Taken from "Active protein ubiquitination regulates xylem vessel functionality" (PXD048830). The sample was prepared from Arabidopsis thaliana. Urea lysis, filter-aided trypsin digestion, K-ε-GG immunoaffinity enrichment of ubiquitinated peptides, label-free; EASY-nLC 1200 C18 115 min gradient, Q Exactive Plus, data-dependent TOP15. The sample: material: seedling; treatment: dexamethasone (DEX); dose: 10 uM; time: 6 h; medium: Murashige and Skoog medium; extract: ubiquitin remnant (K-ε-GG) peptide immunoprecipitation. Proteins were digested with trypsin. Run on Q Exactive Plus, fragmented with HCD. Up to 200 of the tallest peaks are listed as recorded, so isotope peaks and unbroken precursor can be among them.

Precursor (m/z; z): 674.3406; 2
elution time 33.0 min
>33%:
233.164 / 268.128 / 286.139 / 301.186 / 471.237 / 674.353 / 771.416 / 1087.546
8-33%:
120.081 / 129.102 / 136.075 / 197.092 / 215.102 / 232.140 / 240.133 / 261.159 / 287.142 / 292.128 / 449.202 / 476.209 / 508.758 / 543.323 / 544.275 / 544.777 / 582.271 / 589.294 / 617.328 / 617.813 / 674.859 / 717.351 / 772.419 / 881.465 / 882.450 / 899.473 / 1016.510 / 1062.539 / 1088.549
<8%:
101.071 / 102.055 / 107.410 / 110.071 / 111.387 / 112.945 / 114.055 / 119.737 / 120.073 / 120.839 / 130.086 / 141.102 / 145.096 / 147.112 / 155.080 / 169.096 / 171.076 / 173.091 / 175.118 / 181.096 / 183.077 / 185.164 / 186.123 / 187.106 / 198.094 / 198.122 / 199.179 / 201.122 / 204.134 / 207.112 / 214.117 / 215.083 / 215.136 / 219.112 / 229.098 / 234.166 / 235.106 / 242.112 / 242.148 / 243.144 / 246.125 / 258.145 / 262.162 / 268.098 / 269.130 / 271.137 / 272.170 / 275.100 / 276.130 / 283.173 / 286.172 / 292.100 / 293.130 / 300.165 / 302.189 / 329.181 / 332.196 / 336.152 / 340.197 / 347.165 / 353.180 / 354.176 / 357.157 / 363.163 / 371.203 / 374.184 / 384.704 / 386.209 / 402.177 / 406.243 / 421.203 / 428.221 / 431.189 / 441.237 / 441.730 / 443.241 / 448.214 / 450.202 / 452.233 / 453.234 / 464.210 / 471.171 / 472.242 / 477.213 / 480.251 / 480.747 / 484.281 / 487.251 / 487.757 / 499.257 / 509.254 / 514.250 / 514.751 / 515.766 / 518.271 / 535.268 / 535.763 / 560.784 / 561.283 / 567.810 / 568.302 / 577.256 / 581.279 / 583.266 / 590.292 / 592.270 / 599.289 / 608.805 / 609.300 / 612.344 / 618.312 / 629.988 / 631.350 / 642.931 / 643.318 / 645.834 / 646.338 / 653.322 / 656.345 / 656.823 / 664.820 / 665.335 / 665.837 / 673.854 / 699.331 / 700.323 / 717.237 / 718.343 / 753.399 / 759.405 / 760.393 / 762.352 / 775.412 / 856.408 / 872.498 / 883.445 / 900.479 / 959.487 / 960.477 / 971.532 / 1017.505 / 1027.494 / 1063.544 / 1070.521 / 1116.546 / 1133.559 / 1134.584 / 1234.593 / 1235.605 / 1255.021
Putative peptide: [+42.0106]-ATAYQPMK[+114.0429]PGK
Confidence: secure
Competing matches: none
Calculated monoisotopic mass: 1346.6653 Da; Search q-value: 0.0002; Neutral mass: 1346.667 Da; Order not fixed by the main ion series: P6-M7
What each peak is:
y1	147.112
y2	204.134
y3	301.186
y4	543.323
y6	771.416
y6^2	386.209
y7	899.473
y8	1062.539
y10^2	617.813
b1	114.055
b2	215.102
b3	286.139
b4	449.202
b5	577.256
y1-H2O	129.102
y1-NH3	130.086
y2-H2O	186.123
y3-H2O	283.173
y7-NH3	882.450
y7-NH3^2	441.730
y9-NH3	1116.546
y10-H2O^2	608.805
y10-NH3^2	609.300
b2-H2O	197.092
b3-H2O	268.128
b4-H2O	431.189
a2	187.106
a3	258.145
parent-H2O^2	665.335
internal TA-CO	145.096
internal PG	155.080
internal TA	173.091
internal AY-CO	207.112
internal PM	229.098
internal AY	235.106
internal YQ	292.128
internal TAY	336.152
internal K[+114.0429]P	340.197
internal QPM	357.157
internal AYQ	363.163
internal MK[+114.0429]	374.184
internal TAYQ	464.210
internal PMK[+114.0429]	471.237
immonium Q	101.071
immonium Y	136.075
b2-H2O+i	198.094
b3-H2O+i	269.130
b3+i	287.142
internal YQ+i	293.130
y3+i	302.189
b4+i	450.202
internal PMK[+114.0429]+i	472.242
y10^2+i	618.312
parent-H2O^2+i	665.837
y6+i	772.419
y7-NH3+i	883.445
y7+i	900.479
y8+i	1063.544